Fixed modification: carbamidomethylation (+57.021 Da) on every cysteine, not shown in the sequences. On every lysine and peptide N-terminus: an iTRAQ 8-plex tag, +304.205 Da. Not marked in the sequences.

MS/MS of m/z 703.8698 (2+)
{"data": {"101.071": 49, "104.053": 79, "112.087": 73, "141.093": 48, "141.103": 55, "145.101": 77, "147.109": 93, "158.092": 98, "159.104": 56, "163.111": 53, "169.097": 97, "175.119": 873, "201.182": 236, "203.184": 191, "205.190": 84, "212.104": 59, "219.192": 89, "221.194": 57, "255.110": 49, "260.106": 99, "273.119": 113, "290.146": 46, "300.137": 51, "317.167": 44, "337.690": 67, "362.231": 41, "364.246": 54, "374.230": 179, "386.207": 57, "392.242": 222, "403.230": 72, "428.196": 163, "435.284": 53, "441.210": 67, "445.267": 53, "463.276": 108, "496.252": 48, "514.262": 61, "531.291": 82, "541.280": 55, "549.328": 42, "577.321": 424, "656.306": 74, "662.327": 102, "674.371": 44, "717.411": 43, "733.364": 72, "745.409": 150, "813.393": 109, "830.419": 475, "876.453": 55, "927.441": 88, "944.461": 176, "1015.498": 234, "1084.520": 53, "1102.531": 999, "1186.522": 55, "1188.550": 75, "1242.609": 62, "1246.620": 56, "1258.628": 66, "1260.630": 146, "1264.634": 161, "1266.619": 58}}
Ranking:
#1 SANPAMQLDR | 0.99
Formula: C51[13C]7H99N18[15N]O19S | Theoretical neutral mass: 1405.7291 Da | Backbone bonds with an ion: 9 of 9 | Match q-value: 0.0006 | Protein: Peflin (PEF1, A0A8C2NIK3) | Position in protein: 496-505 | Protein's organism: Capra hircus | Precursor neutral mass: 1405.725 Da | Order not fixed by the main ion series: none
Matched peaks: [(101.071, "imm. Q"), (104.053, "imm. M"), (112.087, "imm. R-NH3"), (141.103, "int PA-CO"), (158.092, "y1-NH3"), (169.097, "int PA"), (175.119, "y1"), (212.104, "int NP"), (260.106, "int MQ"), (273.119, "y2-NH3"), (290.146, "y2"), (300.137, "int PAM"), (364.246, "a1"), (386.207, "y3-NH3"), (392.242, "b1"), (403.230, "y3"), (428.196, "int PAMQ"), (435.284, "a2"), (445.267, "b2-H2O"), (463.276, "b2"), (514.262, "y4-NH3"), (531.291, "y4"), (541.280, "int PAMQL"), (549.328, "a3"), (577.321, "b3"), (656.306, "int PAMQLD"), (662.327, "y5"), (674.371, "b4"), (733.364, "y6"), (745.409, "b5"), (813.393, "y7-NH3"), (830.419, "y7"), (876.453, "b6"), (927.441, "y8-NH3"), (944.461, "y8"), (1015.498, "y9")]

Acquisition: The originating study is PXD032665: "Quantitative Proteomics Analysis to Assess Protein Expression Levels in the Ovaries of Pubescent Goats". The biological material was derived from Capra hircus. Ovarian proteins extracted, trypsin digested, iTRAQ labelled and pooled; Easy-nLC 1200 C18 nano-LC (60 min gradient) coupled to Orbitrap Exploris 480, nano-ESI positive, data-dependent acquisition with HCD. Sample details: strain: Anhui white goat; material: ovary; itraq mix: prepubertal and pubertal ovaries. Peptides were generated by digestion with trypsin.